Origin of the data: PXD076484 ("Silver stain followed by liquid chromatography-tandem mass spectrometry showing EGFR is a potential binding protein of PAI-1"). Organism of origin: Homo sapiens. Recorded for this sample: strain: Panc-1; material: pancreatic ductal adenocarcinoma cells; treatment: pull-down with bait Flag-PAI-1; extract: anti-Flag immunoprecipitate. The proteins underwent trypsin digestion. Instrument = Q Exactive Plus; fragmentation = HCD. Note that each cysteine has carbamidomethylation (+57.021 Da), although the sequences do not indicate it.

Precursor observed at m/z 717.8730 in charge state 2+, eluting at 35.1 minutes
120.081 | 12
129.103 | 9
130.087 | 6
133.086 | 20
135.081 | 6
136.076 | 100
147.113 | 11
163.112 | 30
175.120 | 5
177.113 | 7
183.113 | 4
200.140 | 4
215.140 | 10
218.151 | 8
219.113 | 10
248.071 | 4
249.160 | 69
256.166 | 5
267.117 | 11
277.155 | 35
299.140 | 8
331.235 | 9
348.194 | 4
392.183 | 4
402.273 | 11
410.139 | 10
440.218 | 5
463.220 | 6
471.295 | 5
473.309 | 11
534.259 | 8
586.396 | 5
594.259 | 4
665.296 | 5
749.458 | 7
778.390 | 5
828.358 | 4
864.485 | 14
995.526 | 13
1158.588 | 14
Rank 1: LYYMDYLAALAK (0.99)
PTMs: none | Molecular formula: C69H103N13O18S | Error: +3.5 ppm | Intensity explained: 70% | Cleavages seen: 10 of 11 | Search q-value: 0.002 | From protein: Proteasome subunit beta type-2 (PSMB2, P49721) | Protein positions: 115-126 | Taxon: Homo sapiens | Precursor neutral mass: 1433.731 Da | Stretches of unproven order: L1-Y2
Ion assignments: 129.103 = y1-18 | 130.087 = y1-17 | 136.076 = immonium Y | 147.113 = y1 | 200.140 = y2-18 | 218.151 = y2 | 249.160 = a2 | 256.166 = int(LAA) | 277.155 = b2 | 331.235 = y3 | 348.194 = int(YLA) | 392.183 = int(DYL) | 402.273 = y4 | 410.139 = int(YMD) | 440.218 = b3 | 463.220 = int(DYLA) | 473.309 = y5 | 586.396 = y6 | 749.458 = y7 | 864.485 = y8 | 995.526 = y9 | 1158.588 = y10